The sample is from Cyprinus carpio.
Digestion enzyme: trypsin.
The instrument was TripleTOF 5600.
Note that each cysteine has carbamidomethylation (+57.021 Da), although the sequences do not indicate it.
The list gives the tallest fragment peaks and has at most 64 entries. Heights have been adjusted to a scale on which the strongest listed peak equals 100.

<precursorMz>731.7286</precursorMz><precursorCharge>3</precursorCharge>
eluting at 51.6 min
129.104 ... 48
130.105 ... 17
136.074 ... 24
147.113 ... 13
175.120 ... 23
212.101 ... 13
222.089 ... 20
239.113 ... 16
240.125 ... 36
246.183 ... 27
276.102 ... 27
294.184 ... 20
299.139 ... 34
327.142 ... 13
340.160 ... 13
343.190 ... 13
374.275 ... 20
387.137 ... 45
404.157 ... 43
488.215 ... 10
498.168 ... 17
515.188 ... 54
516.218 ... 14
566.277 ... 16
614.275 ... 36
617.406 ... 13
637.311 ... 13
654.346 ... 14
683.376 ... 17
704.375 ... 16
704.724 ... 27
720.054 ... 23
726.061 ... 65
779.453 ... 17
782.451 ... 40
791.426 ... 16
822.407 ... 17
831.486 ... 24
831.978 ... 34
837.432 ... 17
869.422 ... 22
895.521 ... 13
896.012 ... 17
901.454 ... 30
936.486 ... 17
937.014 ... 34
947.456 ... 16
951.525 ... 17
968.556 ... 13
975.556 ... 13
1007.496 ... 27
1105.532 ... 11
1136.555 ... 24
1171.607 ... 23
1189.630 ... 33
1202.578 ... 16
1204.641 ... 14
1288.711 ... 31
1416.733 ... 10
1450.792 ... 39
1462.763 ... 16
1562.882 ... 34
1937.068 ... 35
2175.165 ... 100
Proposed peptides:
1. QQM[Oxidation]QVLNDRLATYLEKVK, 90%
Molecular formula: C95H161N27O30S
Monoisotopic mass: 2192.1623 Da
Error: +0.7 ppm
Share of listed intensity explained: 34%
Cleavages seen: 8 of 17
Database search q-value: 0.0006
Fragment ions:
y1-H2O	129.104
immonium Y	136.074
y1	147.113
b2-H2O	239.113
y2	246.183
b3-CH4SO	340.160
y3	374.275
b3-NH3	387.137
b3	404.157
b4-NH3	515.188
precursor-NH3³⁺	726.061
y6	779.453
y14²⁺	831.486
b14-NH3²⁺	837.432
y15²⁺	895.521
b15-H2O²⁺	901.454
y13	1562.882
y16	1937.068